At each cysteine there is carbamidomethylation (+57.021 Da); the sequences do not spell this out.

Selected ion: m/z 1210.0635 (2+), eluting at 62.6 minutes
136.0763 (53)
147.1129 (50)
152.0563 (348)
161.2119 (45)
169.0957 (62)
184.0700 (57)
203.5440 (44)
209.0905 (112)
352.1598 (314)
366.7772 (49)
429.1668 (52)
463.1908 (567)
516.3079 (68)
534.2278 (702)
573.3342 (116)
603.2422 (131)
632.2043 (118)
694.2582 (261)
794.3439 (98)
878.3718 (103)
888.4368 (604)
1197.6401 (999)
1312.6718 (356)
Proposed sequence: EPGS(ph)QACLAIDPLVGEEGGAAVAK, probability 90%
Mods: phosphorylation on S4 | Calculated monoisotopic mass: 2418.1138 Da | Mass error: -0.6 ppm | Matched intensity: 46% | Cleavages seen: 6 of 23 | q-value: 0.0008 | Protein: Interleukin-17 receptor A (IL17RA, Q96F46) | Position in protein: 626-649 | Protein's organism: Homo sapiens | Observed mass: 2418.112 Da
Marked peaks:
* 147.1129 = y1
* 209.0905 = b2-H2O
* 516.3079 = y6
* 573.3342 = y7
* 632.2043 = b6-H2O
* 888.4368 = y10
* 1197.6401 = y13
* 1312.6718 = y14

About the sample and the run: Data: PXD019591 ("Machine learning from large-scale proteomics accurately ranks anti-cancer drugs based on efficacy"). Sample: Homo sapiens. The sample: material: cancer cell line. The digesting enzyme was trypsin. Recorded on Q Exactive Plus.